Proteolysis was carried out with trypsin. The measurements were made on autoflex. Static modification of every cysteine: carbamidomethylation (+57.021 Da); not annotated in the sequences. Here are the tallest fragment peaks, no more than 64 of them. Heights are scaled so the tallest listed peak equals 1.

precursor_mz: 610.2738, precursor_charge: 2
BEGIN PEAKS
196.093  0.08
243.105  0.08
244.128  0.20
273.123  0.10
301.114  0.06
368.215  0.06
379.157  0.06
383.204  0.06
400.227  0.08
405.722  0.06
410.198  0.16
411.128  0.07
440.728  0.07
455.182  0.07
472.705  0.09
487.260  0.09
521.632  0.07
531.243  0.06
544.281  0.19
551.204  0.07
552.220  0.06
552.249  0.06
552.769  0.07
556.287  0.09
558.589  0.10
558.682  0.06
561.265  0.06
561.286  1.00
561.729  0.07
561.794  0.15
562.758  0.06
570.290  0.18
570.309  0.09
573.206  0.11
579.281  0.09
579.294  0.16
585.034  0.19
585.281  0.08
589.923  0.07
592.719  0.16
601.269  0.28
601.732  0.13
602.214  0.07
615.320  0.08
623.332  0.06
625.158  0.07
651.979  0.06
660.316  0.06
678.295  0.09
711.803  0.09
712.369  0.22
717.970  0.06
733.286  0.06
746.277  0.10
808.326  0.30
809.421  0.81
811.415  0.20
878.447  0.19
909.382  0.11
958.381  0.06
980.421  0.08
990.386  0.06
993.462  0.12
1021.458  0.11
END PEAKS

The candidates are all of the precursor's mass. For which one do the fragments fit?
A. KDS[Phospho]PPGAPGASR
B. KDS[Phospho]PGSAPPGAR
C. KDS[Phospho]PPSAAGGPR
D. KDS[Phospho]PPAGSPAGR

Option D. Matched b and y fragment ions: 7 for A, 5 for B, 5 for C and 9 for D.

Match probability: 99%
Assignments: 400.227 (y4); 487.260 (y5); 544.281 (y6); 615.320 (y7); 712.369 (y8); 809.421 (y9); 244.128 (b2); 411.128 (b3); 733.286 (b7); 383.204 (y4-NH3); 878.447 (y10-H3PO4); 993.462 (y11-H3PO4); 410.198 (b4-H3PO4); 561.286 (prec-H3PO4²⁺); 601.269 (prec-H2O²⁺)